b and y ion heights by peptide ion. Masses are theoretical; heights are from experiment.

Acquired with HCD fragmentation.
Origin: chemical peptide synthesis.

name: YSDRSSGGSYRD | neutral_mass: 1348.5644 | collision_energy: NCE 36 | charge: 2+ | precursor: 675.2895
#MZ | I (%) | ion
251.1026 | 13 | b2
290.1459 | 7 | y2
492.7283 | 100 | y9^2
522.2307 | 20 | b4
550.2418 | 13 | y10^2
593.7578 | 20 | y11^2
597.2627 | 13 | y5
608.7707 | 60 | b11^2
609.2627 | 40 | b5
654.2842 | 33 | y6
696.2947 | 7 | b6
741.3162 | 40 | y7
810.3376 | 27 | b8
828.3483 | 80 | y8
897.3697 | 47 | b9
1060.4330 | 20 | b10
END

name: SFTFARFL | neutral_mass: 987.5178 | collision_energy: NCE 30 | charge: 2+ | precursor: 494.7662
#MZ | I (%) | ion
132.1019 | 2 | y1
235.1077 | 30 | b2
279.1703 | 2 | y2
327.1921 | 5 | y5^2
336.1554 | 5 | b3
377.7159 | 3 | y6^2
435.2714 | 5 | y3
506.3085 | 39 | y4
653.3770 | 46 | y5
710.3621 | 3 | b6
754.4246 | 100 | y6
901.4930 | 2 | y7
END

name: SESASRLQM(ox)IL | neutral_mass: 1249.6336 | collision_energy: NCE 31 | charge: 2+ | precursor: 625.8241
#MZ | I (%) | ion
132.1019 | 9 | y1
217.0819 | 100 | b2
245.1860 | 23 | y2
304.1139 | 20 | b3
392.2214 | 17 | y3
430.2170 | 23 | b8^2
503.7347 | 70 | b9^2
618.2842 | 25 | b6
731.3682 | 24 | b7
789.4651 | 7 | y6
859.4268 | 68 | b8
876.4971 | 26 | y7
947.5342 | 19 | y8
1006.4622 | 95 | b9
1034.5663 | 81 | y9
1119.5463 | 12 | b10
END

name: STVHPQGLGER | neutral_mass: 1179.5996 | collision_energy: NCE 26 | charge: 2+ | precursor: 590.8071
#MZ | I (%) | ion
175.1190 | 4 | y1
361.1830 | 2 | y3
378.7036 | 4 | y7^2
425.2143 | 40 | b4
447.2330 | 36 | y8^2
496.7672 | 9 | y9^2
531.2885 | 4 | y5
547.2911 | 3 | y10^2
650.3256 | 2 | b6
659.3471 | 3 | y6
756.3999 | 100 | y7
820.4312 | 2 | b8
893.4588 | 12 | y8
992.5272 | 2 | y9
1006.4952 | 3 | b10
END

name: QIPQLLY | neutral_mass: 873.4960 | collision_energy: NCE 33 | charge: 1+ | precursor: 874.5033
#MZ | I (%) | ion
182.0812 | 1 | y1
242.1499 | 7 | b2
295.1652 | 2 | y2
339.2027 | 100 | b3
408.2493 | 2 | y3
467.2613 | 19 | b4
536.3079 | 1 | y4
580.3453 | 25 | b5
633.3607 | 38 | y5
693.4294 | 5 | b6
746.4447 | 1 | y6
END

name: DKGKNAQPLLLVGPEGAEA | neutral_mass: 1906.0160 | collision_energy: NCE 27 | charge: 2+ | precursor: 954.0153
#MZ | I (%) | ion
219.0975 | 2 | y2
244.1292 | 3 | b2
301.1506 | 2 | b3
429.2456 | 5 | b4
543.2885 | 4 | b5
573.2515 | 33 | y6
589.8482 | 4 | b11^2
614.3256 | 5 | b6
630.2729 | 100 | y7
639.3824 | 3 | b12^2
667.8932 | 5 | b13^2
729.3414 | 25 | y8
742.3842 | 50 | b7
780.9409 | 12 | b15^2
809.4516 | 8 | b16^2
832.4543 | 3 | y17^2
842.4254 | 27 | y9
844.9702 | 20 | b17^2
909.4915 | 57 | b18^2
952.5211 | 15 | b9
955.5095 | 4 | y10
1065.6051 | 31 | b10
1165.6464 | 22 | y12
1178.6892 | 23 | b11
1277.7576 | 47 | b12
1293.7048 | 8 | y13
1334.7791 | 9 | b13
END

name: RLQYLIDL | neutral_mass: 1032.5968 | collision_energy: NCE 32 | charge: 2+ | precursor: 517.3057
#MZ | I (%) | ion
132.1019 | 38 | y1
247.1288 | 56 | y2
270.1924 | 2 | b2
281.1608 | 1 | b4^2
337.7029 | 2 | b5^2
360.2129 | 3 | y3
398.2510 | 22 | b3
561.3143 | 64 | b4
674.3984 | 100 | b5
787.4825 | 60 | b6
902.5094 | 54 | b7
END

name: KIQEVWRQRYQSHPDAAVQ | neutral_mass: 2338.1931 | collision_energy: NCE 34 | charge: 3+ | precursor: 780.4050
#MZ | I (%) | ion
147.0764 | 100 | y1
242.1863 | 4 | b2
246.1448 | 31 | y2
369.1825 | 4 | y7^2
600.2988 | 4 | y6
612.8516 | 2 | b9^2
758.4126 | 4 | b11^2
801.9286 | 6 | b12^2
870.4581 | 94 | b13^2
918.9844 | 2 | b14^2
976.4979 | 65 | b15^2
985.4850 | 4 | y16^2
1012.0165 | 21 | b16^2
1047.5350 | 48 | b17^2
1049.5143 | 4 | y17^2
1097.0692 | 10 | b18^2
1106.0563 | 4 | y18^2
END

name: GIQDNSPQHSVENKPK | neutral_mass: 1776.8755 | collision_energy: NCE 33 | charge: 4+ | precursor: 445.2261
#MZ | I (%) | ion
147.1128 | 12 | y1
171.1128 | 37 | b2
243.6554 | 6 | y4^2
244.1656 | 100 | y2
299.1714 | 11 | b3
313.5067 | 2 | y8^3
357.7109 | 2 | y6^2
372.2605 | 12 | y3
388.5438 | 9 | y10^3
401.2269 | 5 | y7^2
417.5544 | 4 | y11^3
469.7563 | 47 | y8^2
486.3035 | 24 | y4
528.2413 | 2 | b5
533.7856 | 10 | y9^2
574.2919 | 7 | y15^3
582.3120 | 98 | y10^2
615.3461 | 40 | y5
625.8280 | 42 | y11^2
682.8495 | 12 | y12^2
714.4145 | 19 | y6
740.3630 | 10 | y13^2
801.4465 | 46 | y7
938.5054 | 32 | y8
1163.6167 | 2 | y10
END

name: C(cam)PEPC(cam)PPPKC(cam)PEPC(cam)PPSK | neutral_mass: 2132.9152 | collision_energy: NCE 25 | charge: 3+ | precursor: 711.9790
#MZ | I (%) | ion
258.0907 | 19 | b2
387.1333 | 49 | b3
428.2504 | 11 | y4
456.2182 | 19 | y8^2
484.1860 | 3 | b4
532.2386 | 8 | b9^2
536.2335 | 27 | y9^2
612.2540 | 35 | b10^2
644.2167 | 18 | b5
648.8074 | 3 | y11^2
685.3338 | 27 | y6
697.3338 | 11 | y12^2
725.3016 | 15 | b12^2
745.8602 | 74 | y13^2
825.8755 | 4 | y14^2
853.8433 | 4 | b14^2
874.4019 | 100 | y15^2
911.4291 | 58 | y8
938.9232 | 20 | y16^2
987.4495 | 10 | y17^2
1063.4700 | 17 | b9
1071.4598 | 13 | y9
1223.5006 | 4 | b10
END

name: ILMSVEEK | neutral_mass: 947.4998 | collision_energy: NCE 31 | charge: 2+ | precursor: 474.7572
#MZ | I (%) | ion
147.1128 | 6 | y1
227.1754 | 30 | b2
276.1554 | 17 | y2
405.1980 | 12 | y3
504.2664 | 9 | y4
591.2985 | 31 | y5
722.3389 | 100 | y6
835.4230 | 36 | y7
END

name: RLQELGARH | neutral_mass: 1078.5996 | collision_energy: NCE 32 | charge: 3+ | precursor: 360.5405
#MZ | I (%) | ion
156.0768 | 18 | y1
199.6292 | 5 | b3^2
220.6219 | 6 | y4^2
270.1924 | 37 | b2
277.1639 | 2 | y5^2
312.1779 | 4 | y2
383.2150 | 9 | y3
398.2510 | 58 | b3
440.2365 | 100 | y4
527.2936 | 69 | b4
553.3205 | 15 | y5
682.3631 | 4 | y6
697.3992 | 1 | b6
END

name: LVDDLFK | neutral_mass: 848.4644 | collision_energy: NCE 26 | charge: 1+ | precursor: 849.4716
#MZ | I (%) | ion
147.1128 | 11 | y1
213.1598 | 17 | b2
294.1812 | 74 | y2
328.1867 | 11 | b3
407.2653 | 53 | y3
443.2137 | 100 | b4
522.2922 | 57 | y4
556.2977 | 74 | b5
637.3192 | 57 | y5
703.3661 | 37 | b6
736.3876 | 8 | y6
END

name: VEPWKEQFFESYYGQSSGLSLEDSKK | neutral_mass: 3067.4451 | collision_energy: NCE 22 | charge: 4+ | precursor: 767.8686
#MZ | I (%) | ion
229.1183 | 38 | b2
660.8166 | 1 | b10^2
668.3412 | 8 | y13^2
749.8728 | 12 | y14^2
831.4045 | 5 | y15^2
874.9205 | 12 | y16^2
915.1011 | 1 | y23^3
939.4418 | 10 | y17^2
947.4520 | 100 | y24^3
990.4662 | 1 | y25^3
1012.9760 | 3 | y18^2
1044.5149 | 1 | b8
END